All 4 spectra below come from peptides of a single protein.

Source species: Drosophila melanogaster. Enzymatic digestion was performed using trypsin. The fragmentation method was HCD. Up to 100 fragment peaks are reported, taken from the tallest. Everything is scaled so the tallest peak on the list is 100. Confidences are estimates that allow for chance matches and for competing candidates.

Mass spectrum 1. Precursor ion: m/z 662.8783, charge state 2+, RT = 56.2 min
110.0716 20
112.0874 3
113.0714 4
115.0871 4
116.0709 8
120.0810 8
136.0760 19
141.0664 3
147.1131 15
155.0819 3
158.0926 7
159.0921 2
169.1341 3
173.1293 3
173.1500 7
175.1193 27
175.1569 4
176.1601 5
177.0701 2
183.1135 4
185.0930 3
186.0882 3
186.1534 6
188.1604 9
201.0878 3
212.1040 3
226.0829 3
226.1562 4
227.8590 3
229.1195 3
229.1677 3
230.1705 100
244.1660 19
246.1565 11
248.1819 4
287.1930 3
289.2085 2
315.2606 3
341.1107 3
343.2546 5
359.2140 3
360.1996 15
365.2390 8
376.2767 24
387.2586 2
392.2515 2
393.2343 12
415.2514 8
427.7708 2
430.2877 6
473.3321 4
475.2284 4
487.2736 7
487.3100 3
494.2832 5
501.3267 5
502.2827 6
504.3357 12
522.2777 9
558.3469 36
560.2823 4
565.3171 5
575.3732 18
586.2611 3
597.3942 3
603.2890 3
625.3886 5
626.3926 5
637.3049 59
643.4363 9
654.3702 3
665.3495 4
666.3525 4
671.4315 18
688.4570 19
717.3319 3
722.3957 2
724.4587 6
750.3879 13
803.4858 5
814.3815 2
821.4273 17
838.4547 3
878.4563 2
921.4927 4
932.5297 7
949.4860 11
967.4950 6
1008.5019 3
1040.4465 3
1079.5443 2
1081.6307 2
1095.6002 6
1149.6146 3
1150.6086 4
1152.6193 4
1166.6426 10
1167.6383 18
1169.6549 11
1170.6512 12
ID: [TMT6plex]-YEDIAQK[TMT6plex], probability 0.99
Fragment assignments:
376.2767 → y1+
504.3357 → y2+
575.3732 → y3+
688.4570 → y4+
803.4858 → y5+
932.5297 → y6+
393.2343 → b1+
522.2777 → b2+
637.3049 → b3+
750.3879 → b4+
821.4273 → b5+
949.4860 → b6+
487.3100 → y2-NH3+
558.3469 → y3-NH3+
671.4315 → y4-NH3+
365.2390 → a1+
494.2832 → a2+
722.3957 → a4+
921.4927 → a6+
654.3702 → precursor-NH3++
136.0760 → Y immonium
230.1705 → cleaved tag

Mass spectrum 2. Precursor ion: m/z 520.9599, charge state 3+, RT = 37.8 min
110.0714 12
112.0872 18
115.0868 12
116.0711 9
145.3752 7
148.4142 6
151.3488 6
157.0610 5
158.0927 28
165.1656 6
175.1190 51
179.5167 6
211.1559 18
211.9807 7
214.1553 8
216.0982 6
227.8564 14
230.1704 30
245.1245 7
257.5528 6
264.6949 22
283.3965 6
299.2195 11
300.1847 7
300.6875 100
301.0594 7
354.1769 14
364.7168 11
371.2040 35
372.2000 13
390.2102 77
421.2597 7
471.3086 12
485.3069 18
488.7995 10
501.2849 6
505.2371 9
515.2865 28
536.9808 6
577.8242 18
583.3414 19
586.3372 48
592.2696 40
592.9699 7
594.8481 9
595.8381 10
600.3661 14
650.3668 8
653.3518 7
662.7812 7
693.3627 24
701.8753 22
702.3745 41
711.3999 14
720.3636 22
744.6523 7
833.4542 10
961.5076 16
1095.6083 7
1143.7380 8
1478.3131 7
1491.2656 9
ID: RVDQLK[TMT6plex]SDQSR, probability 0.99
Fragment assignments:
175.1190 → y1+
390.2102 → y3+
505.2371 → y4+
592.2696 → y5+
595.8381 → y8++
653.3518 → y9++
371.2040 → b3+
485.3069 → b6++
586.3372 → b8++
650.3668 → b9++
158.0927 → y1-NH3+
245.1245 → y2-NH3+
372.2000 → y3-H2O+
354.1769 → b3-NH3+
577.8242 → b8-NH3++
515.2865 → precursor-NH3+++
112.0872 → R-NH3 immonium
230.1704 → cleaved tag

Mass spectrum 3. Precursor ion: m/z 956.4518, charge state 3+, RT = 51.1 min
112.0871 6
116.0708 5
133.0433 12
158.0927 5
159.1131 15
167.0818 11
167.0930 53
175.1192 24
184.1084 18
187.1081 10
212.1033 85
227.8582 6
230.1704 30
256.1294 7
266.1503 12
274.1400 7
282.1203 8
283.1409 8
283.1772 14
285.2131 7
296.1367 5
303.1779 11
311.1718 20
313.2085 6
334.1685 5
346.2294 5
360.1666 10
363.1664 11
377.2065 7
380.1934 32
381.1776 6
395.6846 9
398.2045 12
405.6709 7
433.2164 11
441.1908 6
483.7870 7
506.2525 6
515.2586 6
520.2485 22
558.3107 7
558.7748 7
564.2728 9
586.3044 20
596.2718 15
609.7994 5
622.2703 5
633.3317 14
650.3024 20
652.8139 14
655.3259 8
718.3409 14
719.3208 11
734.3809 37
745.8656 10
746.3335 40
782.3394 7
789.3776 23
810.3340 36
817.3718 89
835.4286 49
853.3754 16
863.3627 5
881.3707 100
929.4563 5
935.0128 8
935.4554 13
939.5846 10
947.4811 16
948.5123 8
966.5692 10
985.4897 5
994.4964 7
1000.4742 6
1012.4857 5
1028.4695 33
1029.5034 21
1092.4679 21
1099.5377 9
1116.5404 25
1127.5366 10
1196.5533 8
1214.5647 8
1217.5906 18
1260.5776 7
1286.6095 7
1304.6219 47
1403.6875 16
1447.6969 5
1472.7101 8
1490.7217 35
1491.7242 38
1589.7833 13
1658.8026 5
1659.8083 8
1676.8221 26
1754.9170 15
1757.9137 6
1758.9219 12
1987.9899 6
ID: [TMT6plex]-M[Oxidation]SGEC[Carbamidomethyl]APNVSVSVSTSH[Carbamidomethyl]TTISGGGSR, probability 0.90
Fragment assignments:
175.1192 → y1+
433.2164 → y5+
520.2485 → y6+
633.3317 → y7+
734.3809 → y8+
835.4286 → y9+
1029.5034 → y10+
515.2586 → y10++
1116.5404 → y11+
558.7748 → y11++
1217.5906 → y12+
1304.6219 → y13+
652.8139 → y13++
1403.6875 → y14+
1490.7217 → y15+
745.8656 → y15++
1589.7833 → y16+
1676.8221 → y17+
377.2065 → b1+
650.3024 → b4+
810.3340 → b5+
881.3707 → b6+
1092.4679 → b8+
158.0927 → y1-NH3+
1012.4857 → y10-NH3+
506.2525 → y10-H2O++
1286.6095 → y13-H2O+
1472.7101 → y15-H2O+
1658.8026 → y17-H2O+
1659.8083 → y17-NH3+
985.4897 → y20-NH3++
586.3044 → b4-CH4SO+
746.3335 → b5-CH4SO+
817.3718 → b6-CH4SO+
863.3627 → b6-H2O+
1028.4695 → b8-CH4SO+
1127.5366 → b9-CH4SO+
1214.5647 → b10-CH4SO+
782.3394 → a5+
853.3754 → a6+
256.1294 → int. SVS-H2O
274.1400 → int. SVS
283.1409 → int. APN
311.1718 → int. PNV
398.2045 → int. PNVS
112.0871 → R-NH3 immonium
133.0433 → C(cam) immonium
230.1704 → cleaved tag
1491.7242 → y15+ isotope

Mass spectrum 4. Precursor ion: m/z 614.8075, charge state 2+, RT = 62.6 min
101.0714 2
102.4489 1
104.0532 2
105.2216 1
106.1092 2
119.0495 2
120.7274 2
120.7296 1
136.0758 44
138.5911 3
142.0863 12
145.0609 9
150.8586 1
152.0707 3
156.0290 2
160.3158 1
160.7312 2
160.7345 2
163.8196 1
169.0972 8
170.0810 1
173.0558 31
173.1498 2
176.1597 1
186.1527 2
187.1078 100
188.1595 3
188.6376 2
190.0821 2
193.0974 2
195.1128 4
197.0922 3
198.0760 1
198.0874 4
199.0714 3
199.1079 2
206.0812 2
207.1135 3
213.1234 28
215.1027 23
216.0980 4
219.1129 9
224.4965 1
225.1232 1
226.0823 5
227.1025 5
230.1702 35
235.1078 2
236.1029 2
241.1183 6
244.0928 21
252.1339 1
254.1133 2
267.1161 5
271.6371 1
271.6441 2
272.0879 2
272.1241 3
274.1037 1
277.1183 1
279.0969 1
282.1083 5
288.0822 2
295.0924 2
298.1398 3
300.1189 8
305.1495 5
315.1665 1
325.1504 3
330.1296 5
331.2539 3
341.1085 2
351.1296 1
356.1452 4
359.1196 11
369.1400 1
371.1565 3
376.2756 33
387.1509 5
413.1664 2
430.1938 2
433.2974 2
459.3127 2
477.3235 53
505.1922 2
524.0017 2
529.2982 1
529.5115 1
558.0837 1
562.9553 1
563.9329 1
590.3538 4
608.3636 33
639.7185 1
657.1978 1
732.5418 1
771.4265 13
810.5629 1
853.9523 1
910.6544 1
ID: DVDGAYMTK[TMT6plex], probability 0.99
Fragment assignments:
376.2756 → y1+
477.3235 → y2+
608.3636 → y3+
771.4265 → y4+
215.1027 → b2+
330.1296 → b3+
387.1509 → b4+
459.3127 → y2-H2O+
590.3538 → y3-H2O+
197.0922 → b2-H2O+
369.1400 → b4-H2O+
187.1078 → a2+
145.0609 → int. DG-CO
173.0558 → int. DG
207.1135 → int. AY-CO
235.1078 → int. AY
244.0928 → int. DGA
272.1241 → int. VDG
104.0532 → M immonium
136.0758 → Y immonium
230.1702 → cleaved tag

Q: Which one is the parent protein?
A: Keratin, type II cytoskeletal 1 (KRT1, P04264, Homo sapiens).

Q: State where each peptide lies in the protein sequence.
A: RVDQLKSDQSR (241-251), DVDGAYMTK (290-298), YEDIAQK (358-364), MSGECAPNVSVSVSTSHTTISGGGSR (493-518).

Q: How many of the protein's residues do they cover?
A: 53 of 644 residues covered (8%).